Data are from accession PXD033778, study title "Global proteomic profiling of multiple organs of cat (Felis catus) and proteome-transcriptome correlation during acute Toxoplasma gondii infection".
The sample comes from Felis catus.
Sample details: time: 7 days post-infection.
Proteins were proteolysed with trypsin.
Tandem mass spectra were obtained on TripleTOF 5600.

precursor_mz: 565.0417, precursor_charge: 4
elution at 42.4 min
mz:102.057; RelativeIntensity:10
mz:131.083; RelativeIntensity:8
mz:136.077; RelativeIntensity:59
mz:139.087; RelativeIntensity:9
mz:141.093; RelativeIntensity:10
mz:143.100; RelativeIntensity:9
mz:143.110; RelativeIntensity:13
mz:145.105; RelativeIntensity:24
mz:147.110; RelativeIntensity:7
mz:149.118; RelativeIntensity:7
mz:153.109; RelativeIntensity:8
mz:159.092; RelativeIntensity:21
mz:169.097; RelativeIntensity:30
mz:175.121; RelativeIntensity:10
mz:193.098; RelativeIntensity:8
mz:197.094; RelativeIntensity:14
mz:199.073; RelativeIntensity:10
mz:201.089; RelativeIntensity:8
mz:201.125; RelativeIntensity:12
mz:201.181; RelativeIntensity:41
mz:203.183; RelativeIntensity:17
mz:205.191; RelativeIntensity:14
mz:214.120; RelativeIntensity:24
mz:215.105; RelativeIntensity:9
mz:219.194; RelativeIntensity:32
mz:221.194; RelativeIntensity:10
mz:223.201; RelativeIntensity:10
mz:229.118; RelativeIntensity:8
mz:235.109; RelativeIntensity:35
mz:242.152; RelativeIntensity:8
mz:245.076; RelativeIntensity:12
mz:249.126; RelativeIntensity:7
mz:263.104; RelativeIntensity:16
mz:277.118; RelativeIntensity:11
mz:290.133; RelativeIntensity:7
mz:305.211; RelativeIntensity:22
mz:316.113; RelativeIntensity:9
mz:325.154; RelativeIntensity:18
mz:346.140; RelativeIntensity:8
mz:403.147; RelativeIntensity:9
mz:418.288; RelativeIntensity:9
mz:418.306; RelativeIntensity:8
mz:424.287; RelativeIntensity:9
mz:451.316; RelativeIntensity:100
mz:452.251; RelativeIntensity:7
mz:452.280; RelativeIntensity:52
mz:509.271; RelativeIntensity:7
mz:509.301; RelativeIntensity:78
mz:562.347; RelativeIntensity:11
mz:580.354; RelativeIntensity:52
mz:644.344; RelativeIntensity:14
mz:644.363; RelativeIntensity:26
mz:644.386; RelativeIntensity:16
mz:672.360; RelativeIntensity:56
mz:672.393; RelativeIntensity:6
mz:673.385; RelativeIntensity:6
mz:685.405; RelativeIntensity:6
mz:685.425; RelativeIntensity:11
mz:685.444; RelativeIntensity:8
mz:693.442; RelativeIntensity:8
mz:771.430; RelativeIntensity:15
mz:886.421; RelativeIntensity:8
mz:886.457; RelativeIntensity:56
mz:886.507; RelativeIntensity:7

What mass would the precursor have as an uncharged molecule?
Applying (m/z − 1.00728) × 4 yields 2256.138 Da.

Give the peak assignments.
451.316 -> y1; 509.301 -> b2; 136.077 -> imm Y; 886.457 -> b5; 672.360 -> b3; 580.354 -> y2; 452.280 -> b1; 644.363 -> a3; 305.211 -> cleaved tag; 771.430 -> b4; 245.076 -> internal ED; 562.347 -> y2-H2O; 277.118 -> internal FE; 424.287 -> a1; 316.113 -> internal AED; 403.147 -> internal SAED; 693.442 -> y3; 229.118 -> internal DL

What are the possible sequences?
[+304.2054]-FGYVDFESAEDLEK[+304.2054]
Probability: 99%

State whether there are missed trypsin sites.
No.